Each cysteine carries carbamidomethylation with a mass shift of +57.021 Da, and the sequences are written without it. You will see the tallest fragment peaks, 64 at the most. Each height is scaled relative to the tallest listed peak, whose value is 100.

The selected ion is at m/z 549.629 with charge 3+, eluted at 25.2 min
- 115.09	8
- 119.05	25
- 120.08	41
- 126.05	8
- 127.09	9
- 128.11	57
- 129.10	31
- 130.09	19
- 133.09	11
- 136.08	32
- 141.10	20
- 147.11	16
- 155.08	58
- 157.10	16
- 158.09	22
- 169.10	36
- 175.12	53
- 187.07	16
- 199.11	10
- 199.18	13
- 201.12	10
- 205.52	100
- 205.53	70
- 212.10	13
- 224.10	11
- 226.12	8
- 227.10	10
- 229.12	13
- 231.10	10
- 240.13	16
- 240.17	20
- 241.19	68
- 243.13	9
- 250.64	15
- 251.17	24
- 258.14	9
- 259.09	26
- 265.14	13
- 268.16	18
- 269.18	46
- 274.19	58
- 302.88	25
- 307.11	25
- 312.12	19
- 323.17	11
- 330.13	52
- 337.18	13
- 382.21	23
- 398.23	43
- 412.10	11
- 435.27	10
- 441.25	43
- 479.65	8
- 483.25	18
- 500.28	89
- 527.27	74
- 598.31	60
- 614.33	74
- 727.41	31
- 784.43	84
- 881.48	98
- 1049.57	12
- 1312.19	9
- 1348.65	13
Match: [Acetyl]-IIEEAPAPGINPEVR
Conf.: strong, 90%
Modified residues: acetylation on the N-terminus | Share of listed intensity explained: 71% | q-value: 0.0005 | Protein's organism: Mus musculus | Order not shown by the fragments: I1-I2, P6-A7, P12-E13
Peaks accounted for:
m/z 127.09: int PG-CO
m/z 128.11: a1
m/z 141.10: int AP-CO
m/z 155.08: int PG
m/z 158.09: y1-NH3
m/z 169.10: int AP
m/z 175.12: y1
m/z 199.11: int PE-CO
m/z 201.12: int EV-CO
m/z 212.10: int NP
m/z 226.12: int APG
m/z 227.10: int PE
m/z 229.12: int EV
m/z 231.10: int EE-CO
m/z 240.13: int APA
m/z 241.19: a2
m/z 243.13: int IE
m/z 250.64: y4++
m/z 251.17: b2-H2O
m/z 259.09: int EE
m/z 268.16: int PGI
m/z 269.18: b2
m/z 274.19: y2
m/z 312.12: int EEA-H2O
m/z 323.17: int PAPG
m/z 330.13: int EEA
m/z 337.18: int APAP
m/z 382.21: int PGIN
m/z 398.23: b3
m/z 441.25: y8++
m/z 483.25: y4-NH3
m/z 500.28: y4
m/z 527.27: b4
m/z 598.31: b5
m/z 614.33: y5
m/z 727.41: y6
m/z 784.43: y7
m/z 881.48: y8
m/z 1049.57: y10

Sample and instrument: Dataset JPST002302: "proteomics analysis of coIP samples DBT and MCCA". Taxonomy: Mus musculus. Sample conditions: treatment: anti-MCCA antibody pull-down. Proteins were subjected to digestion with trypsin. Fragment spectra were generated by HCD and measured on Q Exactive.